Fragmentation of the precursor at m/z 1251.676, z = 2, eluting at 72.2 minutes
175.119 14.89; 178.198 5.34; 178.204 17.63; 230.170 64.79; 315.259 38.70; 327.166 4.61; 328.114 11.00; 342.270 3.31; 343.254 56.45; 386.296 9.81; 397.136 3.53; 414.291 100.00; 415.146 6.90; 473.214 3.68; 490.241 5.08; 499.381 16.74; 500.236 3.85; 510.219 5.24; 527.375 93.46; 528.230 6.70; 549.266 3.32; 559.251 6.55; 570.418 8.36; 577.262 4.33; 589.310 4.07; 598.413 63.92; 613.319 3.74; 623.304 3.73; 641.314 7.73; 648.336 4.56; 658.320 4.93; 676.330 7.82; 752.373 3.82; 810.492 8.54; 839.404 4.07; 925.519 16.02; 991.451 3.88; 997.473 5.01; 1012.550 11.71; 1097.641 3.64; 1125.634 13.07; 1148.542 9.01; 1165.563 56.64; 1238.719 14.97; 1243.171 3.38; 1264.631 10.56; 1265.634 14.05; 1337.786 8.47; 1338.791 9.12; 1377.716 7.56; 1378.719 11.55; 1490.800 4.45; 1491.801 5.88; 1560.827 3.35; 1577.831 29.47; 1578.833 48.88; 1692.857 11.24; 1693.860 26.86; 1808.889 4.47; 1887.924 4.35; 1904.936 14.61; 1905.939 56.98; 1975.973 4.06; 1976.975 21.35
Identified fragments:
y1 175.119
y3 490.241
y4 589.310
y5 752.373
y6 839.404
y8 997.473
y10 1165.563
y11 1264.631
y12 1377.716
y13 1490.800
y14 1577.831
y15 1692.857
y17 1904.936
y18 1975.973
b1 343.254
b2 414.291
b3 527.375
b4 598.413
b6 810.492
b7 925.519
b8 1012.550
b9 1125.634
b10 1238.719
b11 1337.786
y3-NH3 473.214
y10-NH3 1148.542
y17-NH3 1887.924
a1 315.259
a2 386.296
a3 499.381
a4 570.418
a9 1097.641
p-NH3++ 1243.171
int. PAGT 327.166
int. PDD 328.114
int. PDDS 415.146
int. PDDSL 528.230
int. PAGTSY 577.262
int. PDDSLL 641.314
tag ion 230.170
y11 isotope 1265.634
b11 isotope 1338.791
y12 isotope 1378.719
y13 isotope 1491.801
y14 isotope 1578.833
Candidate sequences:
1. (+229.16)-IALAPDDSLLVPAGTSYVWER, near certain, 99%
Calculated monoisotopic mass: 2501.3369 Da; Cleavages seen: 16 of 20; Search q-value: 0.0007; Taxon: Mus musculus; Residues the ladder does not order: P5-D6, P12-A13, G14-T15, W19-E20

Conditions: Derived from Mus musculus. Study of how liver-specific loss of the biotin ligase Hlcs, which removes all biotin-dependent carboxylation, changes the liver proteome. Livers of 24 h fasted Hlcs floxed mice injected with eGFP (control) or iCre virus were pooled in one TMT 10-plex set and fractionated into 24 fractions. Sample details: run type: fraction series; material: liver; genotype: Hlcs floxed; time: 24 h fasted; tmt mix: eGFP-injected control and iCre-injected Hlcs liver knockout; fraction: 7. The digestion used trypsin. Instrument: Orbitrap Fusion Lumos; fragmentation: HCD.